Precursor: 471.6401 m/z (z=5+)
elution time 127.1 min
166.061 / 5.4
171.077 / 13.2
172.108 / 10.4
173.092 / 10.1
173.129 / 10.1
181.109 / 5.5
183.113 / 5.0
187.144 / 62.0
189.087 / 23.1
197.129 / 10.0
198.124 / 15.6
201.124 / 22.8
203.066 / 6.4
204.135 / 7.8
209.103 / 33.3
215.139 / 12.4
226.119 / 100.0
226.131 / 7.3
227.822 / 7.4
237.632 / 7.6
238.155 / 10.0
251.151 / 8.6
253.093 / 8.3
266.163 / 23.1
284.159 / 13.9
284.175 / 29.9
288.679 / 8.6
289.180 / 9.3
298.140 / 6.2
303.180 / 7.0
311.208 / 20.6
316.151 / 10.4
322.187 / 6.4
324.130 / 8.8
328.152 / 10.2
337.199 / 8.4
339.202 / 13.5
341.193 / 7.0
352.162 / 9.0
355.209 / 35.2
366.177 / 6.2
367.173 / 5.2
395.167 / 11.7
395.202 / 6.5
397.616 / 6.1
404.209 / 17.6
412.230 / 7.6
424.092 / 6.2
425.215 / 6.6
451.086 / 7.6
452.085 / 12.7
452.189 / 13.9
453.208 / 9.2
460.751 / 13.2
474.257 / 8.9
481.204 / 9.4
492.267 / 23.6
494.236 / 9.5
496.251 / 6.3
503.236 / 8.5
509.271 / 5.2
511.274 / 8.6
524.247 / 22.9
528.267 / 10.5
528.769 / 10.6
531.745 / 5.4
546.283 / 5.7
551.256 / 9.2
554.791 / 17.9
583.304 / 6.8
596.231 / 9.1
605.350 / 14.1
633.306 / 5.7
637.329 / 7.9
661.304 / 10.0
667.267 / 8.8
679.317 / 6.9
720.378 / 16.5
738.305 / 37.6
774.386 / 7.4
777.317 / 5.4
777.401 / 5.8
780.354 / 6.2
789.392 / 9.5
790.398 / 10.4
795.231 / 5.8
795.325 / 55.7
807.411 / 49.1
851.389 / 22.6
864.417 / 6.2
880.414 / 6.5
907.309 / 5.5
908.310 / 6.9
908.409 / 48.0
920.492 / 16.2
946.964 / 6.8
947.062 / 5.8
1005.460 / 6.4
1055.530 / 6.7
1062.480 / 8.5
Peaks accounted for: 284.175 -> y(2) | 355.209 -> y(3) | 492.267 -> y(4) | 605.350 -> y(5) | 303.180 -> y(5)++ | 720.378 -> y(6) | 807.411 -> y(7) | 404.209 -> y(7)++ | 920.492 -> y(8) | 460.751 -> y(8)++ | 511.274 -> y(9)++ | 554.791 -> y(10)++ | 452.189 -> b(4) | 551.256 -> b(5) | 795.325 -> b(7) | 908.409 -> b(8) | 1005.460 -> b(9) | 503.236 -> b(9)++ | 1062.480 -> b(10) | 531.745 -> b(10)++ | 774.386 -> b(15)++ | 266.163 -> y(2)-H2O | 337.199 -> y(3)-H2O | 474.257 -> y(4)-H2O | 789.392 -> y(7)-H2O | 395.202 -> y(7)-H2O++ | 777.317 -> b(7)-H2O | 172.108 -> a(2) | 880.414 -> a(8) | 226.119 -> PGA internal | 298.140 -> LSD-H2O internal | 316.151 -> LSD internal | 322.187 -> LHA internal | 324.130 -> ADH internal | 339.202 -> LPGA internal | 352.162 -> DHV internal | 366.177 -> HVE internal | 453.208 -> SDLH internal | 481.204 -> DHVE internal
Putative IDs: {"[+57.0215]-AADHVEDLPGALSTLSDLHAHK": 0.40, "AADH[+57.0215]VEDLPGALSTLSDLHAHK": 0.15, "AAD[+57.0215]HVEDLPGALSTLSDLHAHK": 0.15}
These differ only in where the modification sits.
Measured neutral mass: 2353.164 Da

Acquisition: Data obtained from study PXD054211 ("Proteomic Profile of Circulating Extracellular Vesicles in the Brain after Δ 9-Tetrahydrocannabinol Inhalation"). Species of origin: Rattus norvegicus. For digestion, trypsin was used. The instrument was Q Exactive HF-X.